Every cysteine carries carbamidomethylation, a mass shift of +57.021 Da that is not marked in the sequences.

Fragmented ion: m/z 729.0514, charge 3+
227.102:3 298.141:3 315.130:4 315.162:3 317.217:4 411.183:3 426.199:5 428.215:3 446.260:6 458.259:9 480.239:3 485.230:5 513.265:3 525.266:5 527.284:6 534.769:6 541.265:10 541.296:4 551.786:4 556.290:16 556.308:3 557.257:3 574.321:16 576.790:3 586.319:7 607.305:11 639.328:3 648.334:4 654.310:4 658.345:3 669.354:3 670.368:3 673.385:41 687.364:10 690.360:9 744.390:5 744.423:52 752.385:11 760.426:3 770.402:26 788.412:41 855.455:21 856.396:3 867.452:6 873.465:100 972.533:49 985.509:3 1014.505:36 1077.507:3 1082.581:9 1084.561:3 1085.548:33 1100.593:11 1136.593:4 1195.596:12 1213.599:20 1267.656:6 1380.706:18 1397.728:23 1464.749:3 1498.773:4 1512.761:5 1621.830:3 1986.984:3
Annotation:
- 317.217: y3 +GIK
- 446.260: y4 +E
- 574.321: y5 +Q
- 673.385: y6 +V
- 744.423: y7 +A
- 873.465: y8 +E
- 972.533: y9 +V
- 1100.593: y10 +Q
- 1397.728: y13 +PEA
- 1498.773: y14 +T
- 458.259: b4
- 586.319: b5 +Q
- 687.364: b6 +T
- 788.412: b7 +T
- 1014.505: b9 +PE
- 1085.548: b10 +A
- 1213.599: b11 +Q
- 607.305: b11^2+
- 1512.761: b14 +VEA
- 556.308: y5-H2O
- 855.455: y8-H2O
- 1082.581: y10-H2O
- 1380.706: y13-NH3
- 690.360: y13-H2O^2+
- 669.354: b6-H2O
- 770.402: b7-H2O
- 867.452: b8-H2O
- 534.769: b10-NH3^2+
- 1195.596: b11-H2O
- 648.334: b12-NH3^2+
- 227.102: int PE
- 298.141: int PEA
- 315.130: int QEG
- 426.199: int PEAQ
- 428.215: int QTTP
- 525.266: int PEAQV
- 654.310: int PEAQVE
Proposed peptides:
1. TKVEQTTPEAQVEAVQEGIK - 99%
Calculated mass: 2184.1274 Da
Explained intensity: 84%
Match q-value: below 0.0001
From protein: C-type mannose-binding lectin (MBL-1, Q8JJ68)
Location: 33-52
Precursor neutral mass: 2184.132 Da
Residues whose order the peaks leave open: T1-E4, P8-E9, G18-K20

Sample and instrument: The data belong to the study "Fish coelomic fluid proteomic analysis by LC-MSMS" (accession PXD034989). Enzyme: trypsin. MS instrument: timsTOF Pro.